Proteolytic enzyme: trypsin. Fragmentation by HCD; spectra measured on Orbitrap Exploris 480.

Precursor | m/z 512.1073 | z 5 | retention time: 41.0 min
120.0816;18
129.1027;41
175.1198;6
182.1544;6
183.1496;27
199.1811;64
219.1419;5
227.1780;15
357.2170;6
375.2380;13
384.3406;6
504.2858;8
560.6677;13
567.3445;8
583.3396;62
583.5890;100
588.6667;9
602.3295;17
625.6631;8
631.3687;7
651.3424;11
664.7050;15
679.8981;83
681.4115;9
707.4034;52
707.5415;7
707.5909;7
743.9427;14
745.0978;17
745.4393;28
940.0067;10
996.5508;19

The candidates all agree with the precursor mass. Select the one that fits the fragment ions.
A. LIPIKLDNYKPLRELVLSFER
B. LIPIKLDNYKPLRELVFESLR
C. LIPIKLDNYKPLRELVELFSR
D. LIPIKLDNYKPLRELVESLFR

Answer: B (LIPIKLDNYKPLRELVFESLR). The matched b and y ions number 12 for A, 14 for B, 12 for C and 12 for D.

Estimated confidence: 99%
Assignments: imm(F) = 120.0816 | y1 = 175.1198 | a2 = 199.1811 | b2 = 227.1780 | internal KLD = 357.2170 | y3 = 375.2380 | y4 = 504.2858 | y14^3 = 588.6667 | y10^2 = 631.3687 | y5 = 651.3424 | y16^3 = 664.7050 | y11^2 = 679.8981 | y17^3 = 707.4034 | y12^2 = 743.9427 | y18^3 = 745.0978 | y15^2 = 940.0067 | y16^2 = 996.5508